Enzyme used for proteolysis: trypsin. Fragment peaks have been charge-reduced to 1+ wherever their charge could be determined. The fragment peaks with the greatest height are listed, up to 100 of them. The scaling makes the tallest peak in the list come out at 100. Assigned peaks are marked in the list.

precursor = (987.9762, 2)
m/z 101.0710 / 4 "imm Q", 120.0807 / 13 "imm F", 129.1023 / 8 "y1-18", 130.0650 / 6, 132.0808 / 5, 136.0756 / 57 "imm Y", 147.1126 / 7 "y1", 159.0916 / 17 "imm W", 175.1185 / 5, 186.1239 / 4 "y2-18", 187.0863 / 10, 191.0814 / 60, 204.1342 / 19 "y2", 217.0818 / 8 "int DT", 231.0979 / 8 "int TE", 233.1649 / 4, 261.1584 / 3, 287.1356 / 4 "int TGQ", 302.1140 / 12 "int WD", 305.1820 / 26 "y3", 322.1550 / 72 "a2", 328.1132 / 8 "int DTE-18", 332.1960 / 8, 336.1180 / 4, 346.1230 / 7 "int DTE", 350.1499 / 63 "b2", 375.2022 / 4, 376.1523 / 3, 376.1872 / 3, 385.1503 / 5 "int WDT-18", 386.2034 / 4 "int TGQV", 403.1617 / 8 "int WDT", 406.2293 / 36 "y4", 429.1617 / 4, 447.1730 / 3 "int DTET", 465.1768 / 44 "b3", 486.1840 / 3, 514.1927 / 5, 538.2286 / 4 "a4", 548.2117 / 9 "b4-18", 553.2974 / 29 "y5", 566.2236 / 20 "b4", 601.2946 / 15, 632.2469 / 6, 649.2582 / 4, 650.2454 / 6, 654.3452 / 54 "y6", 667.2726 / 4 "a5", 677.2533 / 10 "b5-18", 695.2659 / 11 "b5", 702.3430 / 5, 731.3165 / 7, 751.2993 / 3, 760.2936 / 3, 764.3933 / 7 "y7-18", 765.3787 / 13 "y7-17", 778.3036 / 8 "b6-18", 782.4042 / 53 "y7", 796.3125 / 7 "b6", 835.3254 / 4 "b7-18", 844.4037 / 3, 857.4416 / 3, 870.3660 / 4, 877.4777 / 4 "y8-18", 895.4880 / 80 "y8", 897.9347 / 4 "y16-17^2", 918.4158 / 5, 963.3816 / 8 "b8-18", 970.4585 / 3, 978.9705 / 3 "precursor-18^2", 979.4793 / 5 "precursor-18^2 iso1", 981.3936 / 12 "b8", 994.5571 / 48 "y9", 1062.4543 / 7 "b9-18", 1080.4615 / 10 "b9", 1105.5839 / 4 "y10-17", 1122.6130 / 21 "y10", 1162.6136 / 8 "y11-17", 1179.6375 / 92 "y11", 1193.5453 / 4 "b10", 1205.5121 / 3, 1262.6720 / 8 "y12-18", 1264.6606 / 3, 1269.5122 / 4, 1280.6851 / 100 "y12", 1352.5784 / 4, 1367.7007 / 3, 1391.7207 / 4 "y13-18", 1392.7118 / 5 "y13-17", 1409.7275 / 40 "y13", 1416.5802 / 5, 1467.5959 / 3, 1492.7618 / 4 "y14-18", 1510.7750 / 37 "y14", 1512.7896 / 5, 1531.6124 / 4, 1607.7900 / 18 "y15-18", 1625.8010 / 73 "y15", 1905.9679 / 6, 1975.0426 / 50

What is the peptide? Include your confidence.
YWDTETGQVIQTFTTGK
Probability correct: 99%
Other candidates: -